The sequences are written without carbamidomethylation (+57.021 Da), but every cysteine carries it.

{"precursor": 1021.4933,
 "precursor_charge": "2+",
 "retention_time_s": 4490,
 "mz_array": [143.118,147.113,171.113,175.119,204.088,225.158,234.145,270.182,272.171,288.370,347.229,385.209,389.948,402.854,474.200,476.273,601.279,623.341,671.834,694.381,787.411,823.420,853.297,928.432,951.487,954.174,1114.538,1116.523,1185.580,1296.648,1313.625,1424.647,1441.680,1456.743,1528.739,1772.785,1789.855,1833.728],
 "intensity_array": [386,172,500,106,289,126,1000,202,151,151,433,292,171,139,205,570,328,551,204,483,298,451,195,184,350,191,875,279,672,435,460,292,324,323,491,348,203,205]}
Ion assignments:
143.12  a2
147.11  y1
171.11  b2
234.15  y2
270.18  b3
347.23  y3
385.21  b4
476.27  y4
601.28  b6
623.34  y5
694.38  y6
823.42  y7
928.43  b9
951.49  y8
1114.54  y9
1185.58  y10
1313.63  y11
1424.65  y12-NH3
1441.68  y12
1528.74  y13
1772.79  y15
Peptide: GIVDQ[Deamidated]SQQAYQEAFEISK
Confidence in the match: 95%
Next best: none
Elemental formula: C89H136N22O33; Monoisotopic mass: 2040.9640 Da; Precursor error: +3.9 ppm; Intensity explained: 72%; Cleavages seen: 16 of 17; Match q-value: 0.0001; From protein: 14-3-3 protein zeta/delta (Ywhaz, P63101); Protein positions: 140-157; Species: Mus musculus

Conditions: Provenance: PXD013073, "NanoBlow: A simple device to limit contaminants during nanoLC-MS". Organism: Mus musculus. Conditions of this sample: material: brain tryptic digest; dose: 100 ng peptide injected. The protease used was trypsin. Run on Q Exactive, fragmented with HCD.